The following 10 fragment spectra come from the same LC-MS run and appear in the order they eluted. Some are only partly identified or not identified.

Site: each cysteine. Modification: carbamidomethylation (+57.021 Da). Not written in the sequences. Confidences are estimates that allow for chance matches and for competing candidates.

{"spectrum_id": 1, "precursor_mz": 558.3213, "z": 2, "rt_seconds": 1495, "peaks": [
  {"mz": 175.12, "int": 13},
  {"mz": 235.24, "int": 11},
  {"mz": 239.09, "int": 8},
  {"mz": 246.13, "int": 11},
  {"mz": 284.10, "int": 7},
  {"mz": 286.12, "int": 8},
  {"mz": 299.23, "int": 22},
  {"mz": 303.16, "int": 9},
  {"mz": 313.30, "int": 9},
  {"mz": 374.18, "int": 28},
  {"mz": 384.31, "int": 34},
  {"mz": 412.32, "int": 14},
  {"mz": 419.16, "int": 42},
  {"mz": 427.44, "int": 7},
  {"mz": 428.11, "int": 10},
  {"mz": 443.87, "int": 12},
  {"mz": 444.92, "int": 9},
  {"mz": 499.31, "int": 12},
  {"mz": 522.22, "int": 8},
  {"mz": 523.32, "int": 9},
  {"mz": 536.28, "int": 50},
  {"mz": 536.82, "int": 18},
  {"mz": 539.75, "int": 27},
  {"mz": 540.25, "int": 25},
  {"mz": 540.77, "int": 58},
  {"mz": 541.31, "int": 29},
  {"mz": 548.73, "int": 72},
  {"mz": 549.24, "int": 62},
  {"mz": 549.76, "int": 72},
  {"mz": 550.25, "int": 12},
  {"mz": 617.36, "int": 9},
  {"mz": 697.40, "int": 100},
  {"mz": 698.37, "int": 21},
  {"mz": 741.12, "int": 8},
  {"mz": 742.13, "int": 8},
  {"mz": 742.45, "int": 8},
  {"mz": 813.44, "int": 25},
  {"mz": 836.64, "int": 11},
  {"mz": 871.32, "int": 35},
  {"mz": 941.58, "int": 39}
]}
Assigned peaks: 175.12 y1, 235.24 a2, 246.13 b2-NH3, 286.12 y2-NH3, 303.16 y2, 384.31 y3-H2O, 419.16 b3, 427.44 y7(2+), 499.31 y4, 549.24 p-H2O(2+), 617.36 b5, 697.40 y6, 698.37 y6+i, 813.44 b7, 941.58 b8
Likeliest peptide: YVRPTPVQR
Estimated confidence: 80%
Neutral mass: 1114.628 Da

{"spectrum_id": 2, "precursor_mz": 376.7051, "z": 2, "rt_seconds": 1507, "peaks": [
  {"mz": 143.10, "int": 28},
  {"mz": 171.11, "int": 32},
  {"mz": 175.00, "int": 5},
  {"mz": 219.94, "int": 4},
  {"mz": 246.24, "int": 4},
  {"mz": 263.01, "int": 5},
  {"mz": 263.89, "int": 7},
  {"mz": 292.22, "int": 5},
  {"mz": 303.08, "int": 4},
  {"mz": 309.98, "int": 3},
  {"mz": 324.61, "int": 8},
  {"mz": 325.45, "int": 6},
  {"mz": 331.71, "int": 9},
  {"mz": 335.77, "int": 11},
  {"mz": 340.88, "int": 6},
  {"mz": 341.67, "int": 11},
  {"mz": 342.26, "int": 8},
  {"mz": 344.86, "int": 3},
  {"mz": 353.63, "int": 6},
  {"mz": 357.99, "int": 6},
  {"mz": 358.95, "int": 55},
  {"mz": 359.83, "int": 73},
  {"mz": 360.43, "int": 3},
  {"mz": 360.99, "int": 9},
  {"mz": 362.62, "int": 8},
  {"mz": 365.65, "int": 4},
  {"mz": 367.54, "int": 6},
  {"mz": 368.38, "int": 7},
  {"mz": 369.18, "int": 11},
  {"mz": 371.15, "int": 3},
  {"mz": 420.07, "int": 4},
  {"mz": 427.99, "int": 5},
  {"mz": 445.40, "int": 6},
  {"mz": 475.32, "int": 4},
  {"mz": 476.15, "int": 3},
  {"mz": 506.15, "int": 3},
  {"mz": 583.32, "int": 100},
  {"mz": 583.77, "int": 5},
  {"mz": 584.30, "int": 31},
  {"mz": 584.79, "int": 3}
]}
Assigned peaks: none
Likeliest peptide: no confident match
Neutral mass: 751.396 Da

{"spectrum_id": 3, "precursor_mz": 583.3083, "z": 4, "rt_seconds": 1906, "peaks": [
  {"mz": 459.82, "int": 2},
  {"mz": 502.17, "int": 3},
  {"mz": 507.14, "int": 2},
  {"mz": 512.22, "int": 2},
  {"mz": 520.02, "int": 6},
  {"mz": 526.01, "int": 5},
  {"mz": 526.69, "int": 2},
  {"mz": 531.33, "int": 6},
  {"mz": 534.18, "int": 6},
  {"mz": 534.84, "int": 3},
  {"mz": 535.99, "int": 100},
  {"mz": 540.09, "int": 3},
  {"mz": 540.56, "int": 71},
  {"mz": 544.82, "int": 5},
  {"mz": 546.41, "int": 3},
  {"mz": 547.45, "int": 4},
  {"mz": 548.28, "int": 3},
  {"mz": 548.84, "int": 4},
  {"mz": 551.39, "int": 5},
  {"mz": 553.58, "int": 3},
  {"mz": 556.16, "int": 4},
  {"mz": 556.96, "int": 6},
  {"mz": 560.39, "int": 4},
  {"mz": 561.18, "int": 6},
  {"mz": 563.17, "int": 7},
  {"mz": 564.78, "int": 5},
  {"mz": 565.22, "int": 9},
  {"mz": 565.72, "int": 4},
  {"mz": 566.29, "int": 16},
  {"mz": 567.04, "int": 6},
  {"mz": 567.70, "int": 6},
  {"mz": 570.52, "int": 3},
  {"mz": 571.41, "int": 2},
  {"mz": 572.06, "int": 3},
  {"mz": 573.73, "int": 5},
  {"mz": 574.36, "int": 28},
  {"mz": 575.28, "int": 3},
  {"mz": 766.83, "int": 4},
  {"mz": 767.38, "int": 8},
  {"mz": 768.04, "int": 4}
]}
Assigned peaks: none
Likeliest peptide: no peptide assigned
Neutral mass: 2329.204 Da

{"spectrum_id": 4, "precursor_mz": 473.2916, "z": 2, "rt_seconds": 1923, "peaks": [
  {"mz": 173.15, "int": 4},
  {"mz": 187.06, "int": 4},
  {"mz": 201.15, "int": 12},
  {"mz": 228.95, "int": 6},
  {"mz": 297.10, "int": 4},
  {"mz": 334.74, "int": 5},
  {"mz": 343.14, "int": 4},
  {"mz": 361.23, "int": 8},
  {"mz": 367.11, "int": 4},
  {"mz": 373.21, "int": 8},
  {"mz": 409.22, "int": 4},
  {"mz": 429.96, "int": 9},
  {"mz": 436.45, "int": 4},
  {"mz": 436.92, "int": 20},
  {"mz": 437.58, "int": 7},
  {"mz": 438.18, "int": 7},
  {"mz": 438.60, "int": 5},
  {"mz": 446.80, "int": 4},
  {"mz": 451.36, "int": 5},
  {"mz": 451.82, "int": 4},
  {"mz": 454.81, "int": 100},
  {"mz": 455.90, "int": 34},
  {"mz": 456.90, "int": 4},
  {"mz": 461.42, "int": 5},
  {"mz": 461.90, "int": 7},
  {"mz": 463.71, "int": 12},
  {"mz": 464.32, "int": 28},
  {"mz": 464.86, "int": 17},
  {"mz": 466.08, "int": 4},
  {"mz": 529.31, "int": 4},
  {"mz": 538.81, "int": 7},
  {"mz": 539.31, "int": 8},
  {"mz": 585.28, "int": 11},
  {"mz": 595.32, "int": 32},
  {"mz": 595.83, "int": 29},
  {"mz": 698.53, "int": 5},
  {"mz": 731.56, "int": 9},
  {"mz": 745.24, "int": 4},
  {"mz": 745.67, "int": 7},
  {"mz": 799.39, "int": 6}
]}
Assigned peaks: 173.15 a2, 201.15 b2, 361.23 y3, 373.21 y6(2+), 464.32 p-H2O(2+), 585.28 b5, 698.53 b6, 799.39 b7
Likeliest peptide: TVLRDLTK
Estimated confidence: 55%
Neutral mass: 944.569 Da

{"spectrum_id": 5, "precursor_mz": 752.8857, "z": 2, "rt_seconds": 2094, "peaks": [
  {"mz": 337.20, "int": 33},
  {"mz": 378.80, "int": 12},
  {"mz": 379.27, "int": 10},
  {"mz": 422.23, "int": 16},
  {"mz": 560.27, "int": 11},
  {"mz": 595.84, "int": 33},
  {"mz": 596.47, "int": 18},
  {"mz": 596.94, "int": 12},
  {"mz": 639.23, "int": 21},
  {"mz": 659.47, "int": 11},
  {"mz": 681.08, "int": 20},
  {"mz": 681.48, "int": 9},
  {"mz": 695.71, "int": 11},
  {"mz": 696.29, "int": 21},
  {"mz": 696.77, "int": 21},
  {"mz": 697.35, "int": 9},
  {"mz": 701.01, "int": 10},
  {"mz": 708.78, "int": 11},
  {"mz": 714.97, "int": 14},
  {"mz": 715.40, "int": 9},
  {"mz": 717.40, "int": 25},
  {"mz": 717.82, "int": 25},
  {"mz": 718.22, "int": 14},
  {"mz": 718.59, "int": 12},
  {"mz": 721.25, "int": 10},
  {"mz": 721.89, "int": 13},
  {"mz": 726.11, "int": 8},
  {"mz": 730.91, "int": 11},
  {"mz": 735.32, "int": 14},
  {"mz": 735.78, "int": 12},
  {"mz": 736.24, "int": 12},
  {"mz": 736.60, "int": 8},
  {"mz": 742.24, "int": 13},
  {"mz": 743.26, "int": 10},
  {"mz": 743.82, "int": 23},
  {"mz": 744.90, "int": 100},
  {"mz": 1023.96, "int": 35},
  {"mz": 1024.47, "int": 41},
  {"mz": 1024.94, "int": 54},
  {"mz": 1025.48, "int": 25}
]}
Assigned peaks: none
Likeliest peptide: no reliable match
Neutral mass: 1503.757 Da

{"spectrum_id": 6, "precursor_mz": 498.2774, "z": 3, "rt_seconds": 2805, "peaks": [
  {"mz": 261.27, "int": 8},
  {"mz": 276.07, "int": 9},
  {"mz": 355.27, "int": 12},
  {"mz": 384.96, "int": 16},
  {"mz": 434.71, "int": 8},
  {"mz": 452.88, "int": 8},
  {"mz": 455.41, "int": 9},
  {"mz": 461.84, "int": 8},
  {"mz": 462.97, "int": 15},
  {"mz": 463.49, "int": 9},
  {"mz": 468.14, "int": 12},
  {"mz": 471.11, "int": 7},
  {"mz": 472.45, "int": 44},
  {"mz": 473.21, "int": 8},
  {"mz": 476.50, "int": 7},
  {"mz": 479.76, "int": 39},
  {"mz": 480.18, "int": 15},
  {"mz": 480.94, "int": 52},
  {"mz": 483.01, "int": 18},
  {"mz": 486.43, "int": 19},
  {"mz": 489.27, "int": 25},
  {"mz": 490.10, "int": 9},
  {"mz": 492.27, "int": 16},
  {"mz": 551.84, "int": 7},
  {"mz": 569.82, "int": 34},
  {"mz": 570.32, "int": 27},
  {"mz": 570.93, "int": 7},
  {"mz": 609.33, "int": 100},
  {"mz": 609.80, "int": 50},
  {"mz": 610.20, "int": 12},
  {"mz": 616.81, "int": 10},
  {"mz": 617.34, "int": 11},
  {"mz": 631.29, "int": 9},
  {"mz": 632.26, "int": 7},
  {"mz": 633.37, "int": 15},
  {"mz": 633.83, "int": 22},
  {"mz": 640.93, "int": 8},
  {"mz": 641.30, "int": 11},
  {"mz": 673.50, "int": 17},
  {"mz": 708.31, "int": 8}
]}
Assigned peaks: 261.27 y2, 276.07 b2, 452.88 y7(2+), 551.84 y9(2+), 609.33 y10(2+), 616.81 b10(2+), 631.29 y5, 673.50 y11(2+)
Likeliest peptide: FKDVVSWLKENK
Estimated confidence: 99%
Neutral mass: 1491.810 Da
Residues whose order the peaks leave open: S6-W7, L8-E10, N11-K12

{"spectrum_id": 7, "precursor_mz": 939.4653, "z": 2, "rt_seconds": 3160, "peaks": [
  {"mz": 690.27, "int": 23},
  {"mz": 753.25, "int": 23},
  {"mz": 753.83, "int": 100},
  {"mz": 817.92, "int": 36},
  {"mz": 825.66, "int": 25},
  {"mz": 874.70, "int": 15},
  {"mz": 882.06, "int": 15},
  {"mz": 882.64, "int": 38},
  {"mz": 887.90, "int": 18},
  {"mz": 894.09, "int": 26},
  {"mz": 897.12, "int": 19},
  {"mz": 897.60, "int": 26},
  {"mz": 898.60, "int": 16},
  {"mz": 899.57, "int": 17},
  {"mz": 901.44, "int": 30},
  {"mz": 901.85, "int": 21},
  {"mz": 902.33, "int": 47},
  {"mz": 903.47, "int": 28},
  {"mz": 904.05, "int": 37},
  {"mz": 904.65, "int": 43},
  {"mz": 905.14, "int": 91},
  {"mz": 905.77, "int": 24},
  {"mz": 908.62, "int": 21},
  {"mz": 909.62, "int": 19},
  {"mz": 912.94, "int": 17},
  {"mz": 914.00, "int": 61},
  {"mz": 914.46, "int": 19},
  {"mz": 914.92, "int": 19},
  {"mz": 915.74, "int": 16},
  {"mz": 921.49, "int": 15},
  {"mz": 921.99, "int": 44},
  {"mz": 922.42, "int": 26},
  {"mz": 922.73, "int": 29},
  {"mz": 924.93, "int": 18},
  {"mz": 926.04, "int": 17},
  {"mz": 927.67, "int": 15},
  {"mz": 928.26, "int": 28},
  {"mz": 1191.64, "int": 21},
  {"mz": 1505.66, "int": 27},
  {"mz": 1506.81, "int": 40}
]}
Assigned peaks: none
Likeliest peptide: not identified
Neutral mass: 1876.916 Da

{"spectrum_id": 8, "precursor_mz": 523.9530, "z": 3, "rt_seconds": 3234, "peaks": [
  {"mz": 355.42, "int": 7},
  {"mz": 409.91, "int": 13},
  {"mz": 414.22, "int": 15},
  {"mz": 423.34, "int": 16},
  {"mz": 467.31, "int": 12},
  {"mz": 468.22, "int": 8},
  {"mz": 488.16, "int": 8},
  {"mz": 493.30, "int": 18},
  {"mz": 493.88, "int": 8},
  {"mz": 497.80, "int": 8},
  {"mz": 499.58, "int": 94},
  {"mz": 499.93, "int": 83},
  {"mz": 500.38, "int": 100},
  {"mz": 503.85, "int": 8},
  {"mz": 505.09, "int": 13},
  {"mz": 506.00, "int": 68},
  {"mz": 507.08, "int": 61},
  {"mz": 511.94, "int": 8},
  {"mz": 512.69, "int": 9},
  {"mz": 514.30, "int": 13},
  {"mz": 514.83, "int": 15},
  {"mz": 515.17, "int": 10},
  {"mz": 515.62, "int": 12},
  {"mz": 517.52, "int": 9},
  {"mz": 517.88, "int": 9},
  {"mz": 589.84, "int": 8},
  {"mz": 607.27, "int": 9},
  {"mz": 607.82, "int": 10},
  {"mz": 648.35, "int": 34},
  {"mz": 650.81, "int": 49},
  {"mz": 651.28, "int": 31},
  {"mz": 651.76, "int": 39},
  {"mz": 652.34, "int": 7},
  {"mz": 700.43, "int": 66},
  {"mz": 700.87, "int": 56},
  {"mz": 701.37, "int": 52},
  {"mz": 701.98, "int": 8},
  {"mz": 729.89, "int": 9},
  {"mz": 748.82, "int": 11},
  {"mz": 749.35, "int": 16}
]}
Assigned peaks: none
Likeliest peptide: none found
Neutral mass: 1568.837 Da

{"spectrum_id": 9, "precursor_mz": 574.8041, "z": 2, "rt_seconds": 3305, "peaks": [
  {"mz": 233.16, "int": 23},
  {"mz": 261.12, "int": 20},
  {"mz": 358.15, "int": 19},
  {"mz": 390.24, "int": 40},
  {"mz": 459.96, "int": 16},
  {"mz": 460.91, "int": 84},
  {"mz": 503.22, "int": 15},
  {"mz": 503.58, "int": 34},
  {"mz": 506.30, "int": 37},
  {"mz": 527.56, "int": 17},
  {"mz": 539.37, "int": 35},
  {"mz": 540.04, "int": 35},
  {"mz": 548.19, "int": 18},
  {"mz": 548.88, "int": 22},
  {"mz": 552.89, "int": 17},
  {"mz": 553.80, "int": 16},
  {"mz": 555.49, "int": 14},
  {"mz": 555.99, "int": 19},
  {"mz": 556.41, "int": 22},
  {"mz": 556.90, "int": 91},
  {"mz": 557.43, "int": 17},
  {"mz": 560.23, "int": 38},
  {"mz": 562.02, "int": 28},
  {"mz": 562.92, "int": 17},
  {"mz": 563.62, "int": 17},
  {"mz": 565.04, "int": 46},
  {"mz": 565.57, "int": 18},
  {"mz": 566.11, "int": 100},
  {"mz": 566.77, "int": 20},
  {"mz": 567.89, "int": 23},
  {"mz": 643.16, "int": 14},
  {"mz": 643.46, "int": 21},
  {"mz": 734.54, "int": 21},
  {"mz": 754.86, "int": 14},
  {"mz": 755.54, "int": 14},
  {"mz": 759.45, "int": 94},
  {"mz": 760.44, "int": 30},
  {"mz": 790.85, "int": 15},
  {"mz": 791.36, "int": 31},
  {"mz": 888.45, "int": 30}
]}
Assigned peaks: 233.16 a2, 261.12 b2, 390.24 b3, 506.30 y4, 566.11 p-H2O(2+), 643.46 b6, 759.45 y7, 760.44 y7+i, 888.45 y8
Likeliest peptide: FLEPGVPDFK
Estimated confidence: 50%
Neutral mass: 1147.594 Da

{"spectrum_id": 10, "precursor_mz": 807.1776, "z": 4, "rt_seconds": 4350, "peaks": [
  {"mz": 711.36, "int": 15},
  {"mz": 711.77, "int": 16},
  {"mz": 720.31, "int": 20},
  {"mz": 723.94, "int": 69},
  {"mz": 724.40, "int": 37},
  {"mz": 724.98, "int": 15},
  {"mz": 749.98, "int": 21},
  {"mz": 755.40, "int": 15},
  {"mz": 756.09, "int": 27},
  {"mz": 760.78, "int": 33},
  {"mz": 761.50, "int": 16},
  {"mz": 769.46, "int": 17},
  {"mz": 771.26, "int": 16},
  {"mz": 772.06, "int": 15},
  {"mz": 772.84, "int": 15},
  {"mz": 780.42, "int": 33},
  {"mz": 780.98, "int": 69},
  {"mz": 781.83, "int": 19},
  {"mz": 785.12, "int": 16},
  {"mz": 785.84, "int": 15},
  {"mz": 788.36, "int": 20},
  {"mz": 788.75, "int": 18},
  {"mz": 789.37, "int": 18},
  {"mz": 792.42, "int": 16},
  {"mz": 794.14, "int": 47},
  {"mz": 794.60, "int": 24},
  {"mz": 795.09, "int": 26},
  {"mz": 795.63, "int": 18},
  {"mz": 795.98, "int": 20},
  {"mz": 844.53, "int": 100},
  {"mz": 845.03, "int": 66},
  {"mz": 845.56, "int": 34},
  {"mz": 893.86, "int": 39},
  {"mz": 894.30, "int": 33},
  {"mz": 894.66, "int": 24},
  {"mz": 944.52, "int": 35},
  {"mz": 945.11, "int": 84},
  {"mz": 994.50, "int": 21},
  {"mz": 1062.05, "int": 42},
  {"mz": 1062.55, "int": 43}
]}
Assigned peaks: 720.31 b13(2+), 780.42 y14(2+), 844.53 y15(2+), 893.86 y16(2+), 944.52 y17(2+), 994.50 y18(2+) or b27(3+)
Likeliest peptide: FKEEDGIDYAAVTVQLPGGERVPFLFTVK
Estimated confidence: 90%
Neutral mass: 3224.681 Da
Residues whose order the peaks leave open: F1-V12, L16-K29

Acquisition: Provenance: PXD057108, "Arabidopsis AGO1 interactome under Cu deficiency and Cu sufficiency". Taxon: Arabidopsis thaliana. Conditions of this sample: strain: Col-0; material: seedlings; time: 12 days growth; extract: Strep-Tactin affinity purification of TST-AGO1 complexes. Proteolysis: trypsin. MS2 spectra: CID, acquired on Orbitrap Fusion. Fragment masses are of low resolution, good to about 0.5 m/z.